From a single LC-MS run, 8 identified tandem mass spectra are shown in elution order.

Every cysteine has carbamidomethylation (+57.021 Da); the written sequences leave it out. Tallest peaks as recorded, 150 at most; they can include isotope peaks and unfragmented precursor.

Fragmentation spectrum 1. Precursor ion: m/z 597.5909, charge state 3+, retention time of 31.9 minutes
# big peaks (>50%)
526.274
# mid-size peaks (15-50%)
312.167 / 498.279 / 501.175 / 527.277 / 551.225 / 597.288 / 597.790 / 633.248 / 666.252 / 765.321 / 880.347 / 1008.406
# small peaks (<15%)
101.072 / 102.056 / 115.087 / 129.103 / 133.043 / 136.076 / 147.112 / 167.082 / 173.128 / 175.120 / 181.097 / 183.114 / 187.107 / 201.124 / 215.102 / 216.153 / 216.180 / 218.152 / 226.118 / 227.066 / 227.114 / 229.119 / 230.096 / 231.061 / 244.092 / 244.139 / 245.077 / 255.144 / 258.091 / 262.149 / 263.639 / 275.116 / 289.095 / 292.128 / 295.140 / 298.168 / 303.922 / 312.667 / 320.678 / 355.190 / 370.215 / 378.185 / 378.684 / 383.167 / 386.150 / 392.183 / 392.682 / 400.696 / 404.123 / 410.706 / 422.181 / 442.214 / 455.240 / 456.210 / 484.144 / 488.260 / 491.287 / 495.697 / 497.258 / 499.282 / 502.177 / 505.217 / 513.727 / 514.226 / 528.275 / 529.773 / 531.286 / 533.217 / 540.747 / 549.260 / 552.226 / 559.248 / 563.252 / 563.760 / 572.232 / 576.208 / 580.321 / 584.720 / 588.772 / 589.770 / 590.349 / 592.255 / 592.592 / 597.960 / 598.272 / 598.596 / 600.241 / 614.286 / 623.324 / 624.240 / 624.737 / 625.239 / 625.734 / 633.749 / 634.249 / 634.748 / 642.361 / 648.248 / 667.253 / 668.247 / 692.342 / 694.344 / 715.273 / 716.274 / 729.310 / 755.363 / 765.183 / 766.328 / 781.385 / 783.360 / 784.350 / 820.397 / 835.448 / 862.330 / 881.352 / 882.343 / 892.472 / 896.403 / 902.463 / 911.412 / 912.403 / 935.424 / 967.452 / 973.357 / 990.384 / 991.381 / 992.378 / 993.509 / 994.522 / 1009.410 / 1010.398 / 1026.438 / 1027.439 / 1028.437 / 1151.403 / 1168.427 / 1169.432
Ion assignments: 175.120 (y(1) +R); 262.149 (y(2) +S); 422.181 (y(3) +C); 551.225 (y(4) +E); 666.252 (y(5) +D); 765.321 (y(6) +V); 383.167 (y(6)(2+)); 880.347 (y(7) +D); 1008.406 (y(8) +Q); 1168.427 (y(9) +C); 584.720 (y(9)(2+)); 633.248 (y(10)(2+) +P); 244.139 (b(2) +SR); 455.240 (b(5) +GPG); 526.274 (b(6) +A); 263.639 (b(6)(2+)); 623.324 (b(7) +P); 312.167 (b(7)(2+)); 783.360 (b(8) +C); 392.183 (b(8)(2+)); 911.412 (b(9) +Q); 456.210 (b(9)(2+)); 1026.438 (b(10) +D); 513.727 (b(10)(2+)); 563.252 (b(11)(2+) +V); 533.217 (y(4)-18); 648.248 (y(5)-18); 862.330 (y(7)-18); 990.384 (y(8)-18); 991.381 (y(8)-17); 495.697 (y(8)-18(2+)); 1151.403 (y(9)-17); 576.208 (y(9)-17(2+)); 624.240 (y(10)-18(2+)); 624.737 (y(10)-17(2+)); 227.114 (b(2)-17); 505.217 (b(10)-17(2+)); 498.279 (a(6)); 755.363 (a(8)); 187.107 (int(DV-28)); 215.102 (int(DV)); 226.118 (int(PGA)); 227.066 (int(DE-18)); 230.096 (int(PC-28)); 244.092 (int(QD)); 245.077 (int(DE)); 258.091 (int(PC)); 289.095 (int(CQ)); 386.150 (int(PCQ)); 404.123 (int(CQD)); 501.175 (int(PCQD)); 600.241 (int(PCQDV)); 715.273 (int(PCQDVD)); 101.072 (immonium Q); 102.056 (immonium E); 133.043 (immonium C(cam)); 312.667 (b(7)(2+) M+1); 392.682 (b(8)(2+) M+1); 499.282 (a(6) M+1); 502.177 (int(PCQD) M+1); 514.226 (b(10)(2+) M+1); 527.277 (b(6) M+1); 528.275 (b(6) M+2); 552.226 (y(4) M+1); 625.239 (y(10)-17(2+) M+1); 633.749 (y(10)(2+) M+1); 634.249 (y(10)(2+) M+2); 634.748 (y(10)(2+) M+3); 667.253 (y(5) M+1); 716.274 (int(PCQDVD) M+1); 766.328 (y(6) M+1); 881.352 (y(7) M+1); 992.378 (y(8)-17 M+1); 1009.410 (y(8) M+1); 1027.439 (b(10) M+1); 1028.437 (b(10) M+2); 1169.432 (y(9) M+1)
Rank 1: SRGPGAPCQDVDECSR
ID confidence: secure
Calculated mass: 1789.7472 Da; Matched intensity: 70%; Protein's organism: Mus musculus; Residues the ladder does not order: S1-R2, G3-G5

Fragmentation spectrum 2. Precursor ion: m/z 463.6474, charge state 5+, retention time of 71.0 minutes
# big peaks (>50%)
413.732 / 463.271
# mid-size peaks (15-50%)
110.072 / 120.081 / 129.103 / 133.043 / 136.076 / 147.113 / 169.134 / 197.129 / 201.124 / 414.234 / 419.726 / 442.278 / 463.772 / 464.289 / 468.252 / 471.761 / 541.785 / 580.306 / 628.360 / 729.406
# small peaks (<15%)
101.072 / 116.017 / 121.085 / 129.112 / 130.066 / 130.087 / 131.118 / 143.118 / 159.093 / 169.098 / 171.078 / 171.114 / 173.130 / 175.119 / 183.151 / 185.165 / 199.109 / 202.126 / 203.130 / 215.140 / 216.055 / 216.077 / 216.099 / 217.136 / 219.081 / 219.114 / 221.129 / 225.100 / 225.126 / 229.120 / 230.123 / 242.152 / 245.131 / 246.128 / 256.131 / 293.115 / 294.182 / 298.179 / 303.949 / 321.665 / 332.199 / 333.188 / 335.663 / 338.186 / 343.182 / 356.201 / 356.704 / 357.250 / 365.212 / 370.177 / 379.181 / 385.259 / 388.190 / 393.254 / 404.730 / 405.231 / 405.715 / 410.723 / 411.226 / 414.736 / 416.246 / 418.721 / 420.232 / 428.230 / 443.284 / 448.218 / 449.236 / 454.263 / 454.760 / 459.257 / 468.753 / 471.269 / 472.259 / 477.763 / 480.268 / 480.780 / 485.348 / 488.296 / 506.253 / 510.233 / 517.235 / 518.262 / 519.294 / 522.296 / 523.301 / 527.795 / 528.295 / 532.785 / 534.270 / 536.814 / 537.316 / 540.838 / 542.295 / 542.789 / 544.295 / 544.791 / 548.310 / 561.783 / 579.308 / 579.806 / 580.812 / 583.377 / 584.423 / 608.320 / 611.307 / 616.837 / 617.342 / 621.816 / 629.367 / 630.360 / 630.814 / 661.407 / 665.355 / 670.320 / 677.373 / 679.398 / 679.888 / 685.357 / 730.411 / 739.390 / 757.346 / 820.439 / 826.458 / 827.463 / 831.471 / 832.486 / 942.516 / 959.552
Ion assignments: 147.113 (y(1) +K); 357.250 (y(3) +PL); 485.348 (y(4) +K); 584.423 (y(5) +V); 831.471 (y(7) +SC); 416.246 (y(7)(2+)); 959.552 (y(8) +Q); 480.268 (y(8)(2+)); 536.814 (y(9)(2+) +L); 616.837 (y(10)(2+) +C); 225.100 (b(2) +HS); 338.186 (b(3) +I); 510.233 (b(5) +GD); 739.390 (b(7) +TK); 419.726 (b(8)(2+) +V); 468.252 (b(9)(2+) +P); 541.785 (b(10)(2+) +F); 129.103 (y(1)-18); 130.087 (y(1)-17); 942.516 (y(8)-17); 471.269 (y(8)-18(2+)); 471.761 (y(8)-17(2+)); 608.320 (y(10)-17(2+)); 820.439 (b(8)-18); 410.723 (b(8)-18(2+)); 532.785 (b(10)-18(2+)); 579.308 (precursor(4+)); 101.072 (immonium Q); 110.072 (immonium H); 120.081 (immonium F); 133.043 (immonium C(cam)); 121.085 (immonium F M+1); 411.226 (b(8)-18(2+) M+1); 468.753 (b(9)(2+) M+1); 472.259 (y(8)-17(2+) M+1); 537.316 (y(9)(2+) M+1); 617.342 (y(10)(2+) M+1)
Rank 1: HSIGDTKVPFCLQSCVKPLK
ID confidence: secure
Calculated mass: 2313.1973 Da; Matched intensity: 26%; Protein's organism: Mus musculus; Residues the ladder does not order: H1-S2, G4-D5, T6-K7, S14-C15, P18-L19

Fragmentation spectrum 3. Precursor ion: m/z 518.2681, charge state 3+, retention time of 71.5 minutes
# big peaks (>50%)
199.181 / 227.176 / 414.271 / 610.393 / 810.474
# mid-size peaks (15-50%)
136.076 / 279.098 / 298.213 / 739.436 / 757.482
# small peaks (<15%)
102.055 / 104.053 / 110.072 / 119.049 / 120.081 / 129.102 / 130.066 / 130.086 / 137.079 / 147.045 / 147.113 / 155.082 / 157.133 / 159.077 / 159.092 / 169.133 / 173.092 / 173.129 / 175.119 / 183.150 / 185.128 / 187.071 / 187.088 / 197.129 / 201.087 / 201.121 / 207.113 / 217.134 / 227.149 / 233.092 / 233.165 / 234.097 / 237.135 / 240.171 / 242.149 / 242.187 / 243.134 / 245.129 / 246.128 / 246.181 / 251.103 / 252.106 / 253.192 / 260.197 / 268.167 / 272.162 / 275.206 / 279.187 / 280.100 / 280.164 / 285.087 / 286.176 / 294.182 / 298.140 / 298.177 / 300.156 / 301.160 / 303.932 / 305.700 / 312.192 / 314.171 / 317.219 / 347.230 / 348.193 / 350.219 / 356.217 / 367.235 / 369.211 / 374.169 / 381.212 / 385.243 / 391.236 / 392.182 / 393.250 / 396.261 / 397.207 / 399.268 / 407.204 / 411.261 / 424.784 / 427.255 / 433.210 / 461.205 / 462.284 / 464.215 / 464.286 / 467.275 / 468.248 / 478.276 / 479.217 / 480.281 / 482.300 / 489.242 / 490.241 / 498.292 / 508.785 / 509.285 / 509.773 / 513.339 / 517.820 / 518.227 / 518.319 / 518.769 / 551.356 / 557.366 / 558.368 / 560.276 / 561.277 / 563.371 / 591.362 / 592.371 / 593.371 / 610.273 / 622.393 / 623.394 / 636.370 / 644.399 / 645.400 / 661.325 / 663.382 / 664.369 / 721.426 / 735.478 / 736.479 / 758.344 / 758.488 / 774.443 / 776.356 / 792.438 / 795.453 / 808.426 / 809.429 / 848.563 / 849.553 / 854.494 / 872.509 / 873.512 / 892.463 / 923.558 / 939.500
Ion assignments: 175.119 (y(1) +R); 489.242 (y(4) +GQE); 245.129 (y(4)(2+)); 560.276 (y(5) +A); 661.325 (y(6) +T); 776.356 (y(7) +D); 237.135 (b(2) +VH); 350.219 (b(3) +L); 478.276 (b(4) +Q); 591.362 (b(5) +L); 892.463 (b(7) +WD); 758.344 (y(7)-18); 563.371 (a(5)); 102.055 (immonium E); 110.072 (immonium H); 159.092 (immonium W); 490.241 (y(4) M+1); 561.277 (y(5) M+1)
Rank 1: VHLQLWDTAGQER
ID confidence: probable
Calculated mass: 1551.7794 Da; Matched intensity: 5%; Protein's organism: Mus musculus; Residues the ladder does not order: V1-H2, G10-E12
Likely co-fragmented peptide: LLAEPVPGIK/2 at m/z 518.82, with 147.113 (y(1)); 227.176 (b(2)); 260.197 (y(2)); 298.213 (b(3)); 317.219 (y(3)); 414.271 (y(4)); 427.255 (b(4)); 513.339 (y(5)); 610.393 (y(6)); 739.436 (y(7)); 810.474 (y(8)); 923.558 (y(9))

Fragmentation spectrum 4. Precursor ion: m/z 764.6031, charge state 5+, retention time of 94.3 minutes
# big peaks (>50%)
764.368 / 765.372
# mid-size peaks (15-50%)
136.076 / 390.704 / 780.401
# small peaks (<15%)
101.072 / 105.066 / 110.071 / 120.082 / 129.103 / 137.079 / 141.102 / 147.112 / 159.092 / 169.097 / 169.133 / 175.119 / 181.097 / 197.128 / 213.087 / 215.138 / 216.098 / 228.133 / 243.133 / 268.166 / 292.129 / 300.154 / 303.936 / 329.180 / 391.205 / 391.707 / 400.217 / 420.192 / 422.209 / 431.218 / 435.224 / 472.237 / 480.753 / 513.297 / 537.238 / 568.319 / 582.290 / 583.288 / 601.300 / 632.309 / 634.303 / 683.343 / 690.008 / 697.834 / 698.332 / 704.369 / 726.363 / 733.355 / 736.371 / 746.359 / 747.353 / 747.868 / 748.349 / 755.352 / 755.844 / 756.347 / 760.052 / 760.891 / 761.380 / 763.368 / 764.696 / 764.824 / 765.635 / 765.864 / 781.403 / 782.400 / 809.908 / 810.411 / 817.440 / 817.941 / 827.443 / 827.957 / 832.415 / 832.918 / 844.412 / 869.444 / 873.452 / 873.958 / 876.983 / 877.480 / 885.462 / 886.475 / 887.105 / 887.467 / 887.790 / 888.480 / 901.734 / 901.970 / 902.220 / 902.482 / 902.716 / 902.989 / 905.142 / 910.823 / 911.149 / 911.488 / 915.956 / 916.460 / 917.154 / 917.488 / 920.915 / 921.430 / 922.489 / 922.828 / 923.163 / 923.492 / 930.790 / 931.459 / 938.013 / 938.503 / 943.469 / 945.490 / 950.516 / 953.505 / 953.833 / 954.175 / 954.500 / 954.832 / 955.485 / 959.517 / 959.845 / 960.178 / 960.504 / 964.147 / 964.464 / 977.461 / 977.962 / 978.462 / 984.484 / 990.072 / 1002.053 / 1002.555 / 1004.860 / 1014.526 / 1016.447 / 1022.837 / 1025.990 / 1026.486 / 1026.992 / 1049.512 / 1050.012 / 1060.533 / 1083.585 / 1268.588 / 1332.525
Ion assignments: 147.112 (y(1) +K); 568.319 (y(5)); 683.343 (y(6) +D); 780.401 (y(7) +P); 390.704 (y(7)(2+)); 943.469 (y(8) +Y); 472.237 (y(8)(2+)); 920.915 (y(16)(2+)); 977.461 (y(17)(2+) +I); 216.098 (b(2) +SQ); 329.180 (b(3) +I); 400.217 (b(4) +A); 513.297 (b(5) +L); 876.983 (b(17)(2+)); 990.072 (b(19)(2+) +II); 959.517 (b(27)(3+)); 129.103 (y(1)-18); 733.355 (y(13)-18(2+)); 101.072 (immonium Q); 110.071 (immonium H); 136.076 (immonium Y); 159.092 (immonium W); 137.079 (immonium Y M+1); 391.205 (y(7)(2+) M+1); 391.707 (y(7)(2+) M+2); 781.403 (y(7) M+1); 782.400 (y(7) M+2); 877.480 (b(17)(2+) M+1); 959.845 (b(27)(3+) M+1); 960.178 (b(27)(3+) M+2); 960.504 (b(27)(3+) M+3); 977.962 (y(17)(2+) M+1); 978.462 (y(17)(2+) M+2)
Rank 1: SQIALKLGVTADDVKNVIIWGNHSSTQYPDVNHAK
ID confidence: probable
Calculated mass: 3817.9751 Da; Matched intensity: 28%; Protein's organism: Mus musculus; Residues the ladder does not order: S1-Q2, K6-V17, W20-Q27, V31-A34

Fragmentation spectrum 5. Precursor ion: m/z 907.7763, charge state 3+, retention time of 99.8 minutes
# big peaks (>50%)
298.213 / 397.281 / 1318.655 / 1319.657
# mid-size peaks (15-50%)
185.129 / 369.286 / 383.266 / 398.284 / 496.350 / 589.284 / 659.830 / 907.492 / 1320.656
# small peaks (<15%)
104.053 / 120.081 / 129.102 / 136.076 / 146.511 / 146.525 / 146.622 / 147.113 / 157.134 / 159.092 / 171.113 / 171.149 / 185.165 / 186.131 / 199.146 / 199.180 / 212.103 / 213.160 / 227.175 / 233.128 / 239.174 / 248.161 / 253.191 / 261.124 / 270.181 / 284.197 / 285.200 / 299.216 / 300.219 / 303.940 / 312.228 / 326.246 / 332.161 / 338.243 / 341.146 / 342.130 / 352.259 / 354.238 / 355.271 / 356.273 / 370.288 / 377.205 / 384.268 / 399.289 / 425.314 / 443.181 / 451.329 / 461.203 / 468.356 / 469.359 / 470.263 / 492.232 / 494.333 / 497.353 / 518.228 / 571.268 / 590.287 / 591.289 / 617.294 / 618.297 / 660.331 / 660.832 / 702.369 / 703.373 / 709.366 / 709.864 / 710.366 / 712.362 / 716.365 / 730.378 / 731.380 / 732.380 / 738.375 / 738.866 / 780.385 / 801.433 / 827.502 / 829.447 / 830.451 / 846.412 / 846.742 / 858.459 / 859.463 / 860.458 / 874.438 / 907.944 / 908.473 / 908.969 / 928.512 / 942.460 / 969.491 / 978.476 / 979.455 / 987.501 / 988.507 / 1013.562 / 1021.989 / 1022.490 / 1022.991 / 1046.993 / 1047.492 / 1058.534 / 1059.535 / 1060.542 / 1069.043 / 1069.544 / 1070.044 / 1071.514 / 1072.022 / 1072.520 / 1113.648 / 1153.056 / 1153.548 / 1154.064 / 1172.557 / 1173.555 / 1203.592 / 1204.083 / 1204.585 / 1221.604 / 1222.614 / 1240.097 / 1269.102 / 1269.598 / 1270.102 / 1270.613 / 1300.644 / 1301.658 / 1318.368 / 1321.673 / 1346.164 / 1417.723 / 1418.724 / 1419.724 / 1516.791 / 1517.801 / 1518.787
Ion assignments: 978.476 (y(18)(2+)); 1021.989 (y(19)(2+) +S); 1153.056 (y(21)(2+) +YV); 1269.102 (y(23)(2+) +MT); 185.129 (b(2) +AI); 1172.557 (b(22)-18(2+)); 157.134 (a(2)); 104.053 (immonium M); 120.081 (immonium F); 136.076 (immonium Y); 186.131 (b(2) M+1); 1022.490 (y(19)(2+) M+1); 1022.991 (y(19)(2+) M+2); 1153.548 (y(21)(2+) M+1); 1269.598 (y(23)(2+) M+1); 1270.102 (y(23)(2+) M+2); 1270.613 (y(23)(2+) M+3)
Rank 1: AIMTYVSSFYHAFSGAQKAETAANR
ID confidence: probable
Calculated mass: 2720.3017 Da; Matched intensity: 6%; Residues the ladder does not order: A1-I2, M3-T4, Y5-V6, S8-R25
Likely co-fragmented peptide: ALIVVPYAEGVIPDETK/2 at m/z 907.50, with 147.113 (y(1)); 248.161 (y(2)); 298.213 (b(3)); 377.205 (y(3)); 397.281 (b(4)); 492.232 (y(4)); 496.350 (b(5)); 589.284 (y(5)); 702.369 (y(6)); 801.433 (y(7)); 827.502 (b(8)); 858.459 (y(8)); 987.501 (y(9)); 1013.562 (b(10)); 1058.534 (y(10)); 1221.604 (y(11)); 1318.655 (y(12)); 1417.723 (y(13)); 1516.791 (y(14))

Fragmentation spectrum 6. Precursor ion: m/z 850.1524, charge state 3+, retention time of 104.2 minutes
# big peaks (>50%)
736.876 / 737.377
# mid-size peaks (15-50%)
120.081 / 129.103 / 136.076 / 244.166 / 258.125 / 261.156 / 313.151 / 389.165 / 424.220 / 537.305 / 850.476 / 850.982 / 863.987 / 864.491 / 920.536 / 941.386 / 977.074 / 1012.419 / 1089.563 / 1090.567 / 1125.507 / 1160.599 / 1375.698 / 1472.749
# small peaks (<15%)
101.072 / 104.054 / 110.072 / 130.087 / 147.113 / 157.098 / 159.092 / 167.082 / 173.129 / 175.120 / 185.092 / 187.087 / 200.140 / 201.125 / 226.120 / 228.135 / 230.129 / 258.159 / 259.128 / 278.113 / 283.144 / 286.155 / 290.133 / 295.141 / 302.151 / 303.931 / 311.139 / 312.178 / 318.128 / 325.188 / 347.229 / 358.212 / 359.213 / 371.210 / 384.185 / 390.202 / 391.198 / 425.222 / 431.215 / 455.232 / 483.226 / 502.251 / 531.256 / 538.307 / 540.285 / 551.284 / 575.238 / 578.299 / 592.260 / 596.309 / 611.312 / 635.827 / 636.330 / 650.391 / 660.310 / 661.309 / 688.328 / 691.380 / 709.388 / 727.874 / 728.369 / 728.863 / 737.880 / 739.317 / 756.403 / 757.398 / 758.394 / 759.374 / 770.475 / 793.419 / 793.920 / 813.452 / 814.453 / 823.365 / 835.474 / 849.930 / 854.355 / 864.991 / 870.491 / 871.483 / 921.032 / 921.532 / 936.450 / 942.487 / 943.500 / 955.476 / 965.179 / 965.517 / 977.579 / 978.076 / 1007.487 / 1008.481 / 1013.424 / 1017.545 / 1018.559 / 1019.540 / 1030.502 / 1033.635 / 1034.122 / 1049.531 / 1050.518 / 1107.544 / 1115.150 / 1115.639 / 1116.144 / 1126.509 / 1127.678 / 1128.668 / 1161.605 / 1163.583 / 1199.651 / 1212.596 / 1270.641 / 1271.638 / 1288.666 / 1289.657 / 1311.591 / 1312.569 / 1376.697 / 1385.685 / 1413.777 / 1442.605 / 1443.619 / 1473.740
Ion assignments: 147.113 (y(1) +K); 347.229 (y(3) +SL); 1127.678 (y(10)); 835.474 (y(16)(2+)); 863.987 (y(17)(2+) +G); 920.536 (y(18)(2+) +I); 977.074 (y(19)(2+) +L); 1033.635 (y(20)(2+) +L); 1115.150 (y(21)(2+) +Y); 483.226 (b(4)); 596.309 (b(5) +L); 709.388 (b(6) +L); 129.103 (y(1)-18); 130.087 (y(1)-17); 302.151 (b(3)-18); 578.299 (b(5)-18); 691.380 (b(6)-18); 1019.540 (b(10)-18); 455.232 (a(4)); 120.081 (immonium F); 136.076 (immonium Y); 864.491 (y(17)(2+) M+1); 864.991 (y(17)(2+) M+2); 921.032 (y(18)(2+) M+1); 921.532 (y(18)(2+) M+2); 977.579 (y(19)(2+) M+1); 978.076 (y(19)(2+) M+2)
Rank 1: ATFYLLIGSANAAKPDLDKVISLK
ID confidence: probable
Calculated mass: 2547.4312 Da; Matched intensity: 18%; Residues the ladder does not order: A1-F3, S9-K14, P15-I21, S22-L23
Likely co-fragmented peptide: GGLPSQAFEYILYNK/2 at m/z 850.44, with 228.135 (b(3)); 261.156 (y(2)); 325.188 (b(4)); 424.220 (y(3)); 537.305 (y(4)); 611.312 (b(7)); 650.391 (y(5)); 813.452 (y(6)); 1089.563 (y(8)); 1160.599 (y(9)); 1163.583 (b(11)); 1288.666 (y(10)); 1375.698 (y(11)); 1472.749 (y(12))

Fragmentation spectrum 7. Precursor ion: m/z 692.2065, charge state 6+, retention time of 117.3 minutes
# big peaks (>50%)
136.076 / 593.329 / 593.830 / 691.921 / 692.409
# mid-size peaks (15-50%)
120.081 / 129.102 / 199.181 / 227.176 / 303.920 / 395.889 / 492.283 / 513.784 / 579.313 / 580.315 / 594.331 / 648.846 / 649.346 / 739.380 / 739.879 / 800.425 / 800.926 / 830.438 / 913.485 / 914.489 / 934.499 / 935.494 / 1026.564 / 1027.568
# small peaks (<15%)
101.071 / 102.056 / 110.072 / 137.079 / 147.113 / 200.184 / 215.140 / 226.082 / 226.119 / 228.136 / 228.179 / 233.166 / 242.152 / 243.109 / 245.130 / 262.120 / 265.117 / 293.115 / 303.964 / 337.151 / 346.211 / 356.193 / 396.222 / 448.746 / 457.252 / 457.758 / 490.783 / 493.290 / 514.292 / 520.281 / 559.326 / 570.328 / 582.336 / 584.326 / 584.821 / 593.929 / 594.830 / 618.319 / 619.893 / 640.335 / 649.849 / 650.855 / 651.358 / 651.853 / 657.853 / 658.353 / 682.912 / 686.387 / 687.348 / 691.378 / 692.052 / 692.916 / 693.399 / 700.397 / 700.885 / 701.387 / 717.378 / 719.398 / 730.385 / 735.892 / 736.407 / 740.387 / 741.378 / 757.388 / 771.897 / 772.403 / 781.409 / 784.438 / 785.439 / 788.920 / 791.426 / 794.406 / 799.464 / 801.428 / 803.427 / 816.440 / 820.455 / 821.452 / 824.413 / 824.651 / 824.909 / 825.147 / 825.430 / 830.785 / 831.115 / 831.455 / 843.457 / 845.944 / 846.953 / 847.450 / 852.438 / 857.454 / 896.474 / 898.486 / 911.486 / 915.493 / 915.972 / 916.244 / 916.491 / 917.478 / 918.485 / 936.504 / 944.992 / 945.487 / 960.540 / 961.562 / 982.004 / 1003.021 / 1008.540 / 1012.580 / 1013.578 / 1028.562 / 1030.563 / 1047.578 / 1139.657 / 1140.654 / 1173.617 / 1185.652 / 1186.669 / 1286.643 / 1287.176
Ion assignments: 147.113 (y(1) +K); 346.211 (y(3) +AQ); 582.336 (y(5) +HV); 719.398 (y(6) +H); 960.540 (y(8) +LQ); 1185.652 (y(10) +PQ); 593.329 (y(10)(2+)); 395.889 (y(10)(3+)); 657.853 (y(11)(2+) +E); 739.380 (y(12)(2+) +Y); 788.920 (y(13)(2+) +V); 845.944 (y(14)(2+) +N); 944.992 (y(16)(2+) +VV); 227.176 (b(2) +LL); 559.326 (b(5) +FNA); 730.385 (b(7) +GN); 830.438 (b(15)(2+)); 129.102 (y(1)-18); 648.846 (y(11)-18(2+)); 771.897 (b(14)-18(2+)); 772.403 (b(14)-17(2+)); 199.181 (a(2)); 226.119 (int(PQ)); 228.136 (int(NI)); 242.152 (int(QL)); 243.109 (int(NAG)); 245.130 (int(PF)); 262.120 (int(FN)); 265.117 (int(YE-28)); 293.115 (int(YE)); 356.193 (int(AGNI)); 741.378 (int(PQLQHH)); 101.071 (immonium Q); 102.056 (immonium E); 110.072 (immonium H); 120.081 (immonium F); 136.076 (immonium Y); 137.079 (immonium Y M+1); 200.184 (a(2) M+1); 228.179 (b(2) M+1); 396.222 (y(10)(3+) M+1); 593.830 (y(10)(2+) M+1); 594.331 (y(10)(2+) M+2); 594.830 (y(10)(2+) M+3); 649.346 (y(11)-18(2+) M+1); 649.849 (y(11)-18(2+) M+2); 658.353 (y(11)(2+) M+1); 739.879 (y(12)(2+) M+1); 740.387 (y(12)(2+) M+2); 945.487 (y(16)(2+) M+1)
Rank 1: LLFNAGNIANHFFTVPFLKDVVNVYEPQLQHHVAQK
ID confidence: probable
Calculated mass: 4147.1796 Da; Matched intensity: 44%; Protein's organism: Mus musculus; Residues the ladder does not order: F3-A5, G6-N7, I8-V15, P16-D20, P27-Q28, L29-Q30, H32-V33, A34-Q35
Likely co-fragmented peptide: FLSHSLVELLNQISPTFK/3 at m/z 691.72, with 492.283 (y(4)); 579.313 (y(5)); 784.438 (b(7)); 820.455 (y(7)); 913.485 (b(8)); 934.499 (y(8)); 1026.564 (b(9)); 1139.657 (b(10))

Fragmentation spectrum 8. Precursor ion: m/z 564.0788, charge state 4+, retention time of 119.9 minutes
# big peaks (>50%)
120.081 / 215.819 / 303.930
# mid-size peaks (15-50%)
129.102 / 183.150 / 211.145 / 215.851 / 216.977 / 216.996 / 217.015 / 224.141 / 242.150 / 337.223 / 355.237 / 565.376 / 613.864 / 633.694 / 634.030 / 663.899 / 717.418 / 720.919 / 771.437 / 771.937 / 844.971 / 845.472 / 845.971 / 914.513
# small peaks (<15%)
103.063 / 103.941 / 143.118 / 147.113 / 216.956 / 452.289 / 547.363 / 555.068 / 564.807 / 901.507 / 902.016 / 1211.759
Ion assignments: 147.113 (y(1) +K); 914.513 (y(7)); 613.864 (y(10)(2+) +ALK); 720.919 (y(12)(2+) +DV); 771.437 (y(13)(2+) +T); 844.971 (y(14)(2+) +F); 901.507 (y(15)(2+) +I); 633.694 (y(16)(3+) +P); 242.150 (b(2) +QL); 355.237 (b(3) +I); 452.289 (b(4) +P); 129.102 (y(1)-18); 224.141 (b(2)-18); 337.223 (b(3)-18); 547.363 (b(5)-18); 183.150 (int(IP-28)); 211.145 (int(IP)); 120.081 (immonium F); 634.030 (y(16)(3+) M+1); 771.937 (y(13)(2+) M+1); 845.472 (y(14)(2+) M+1); 845.971 (y(14)(2+) M+2); 902.016 (y(15)(2+) M+1)
Rank 1: QLIPIFTDVALKFEHQLIK
ID confidence: secure
Calculated mass: 2252.2933 Da; Matched intensity: 62%; Protein's organism: Mus musculus; Residues the ladder does not order: Q1-L2, D8-V9, A10-K12, F13-I18

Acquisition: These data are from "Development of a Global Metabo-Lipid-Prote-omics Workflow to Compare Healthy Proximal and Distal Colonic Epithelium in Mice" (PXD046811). The biological material was derived from Mus musculus. Recorded for this sample: genotype: wild type; health: healthy. Digestion: trypsin. Peptides were fragmented with HCD and the spectra were recorded on Q Exactive HF-X.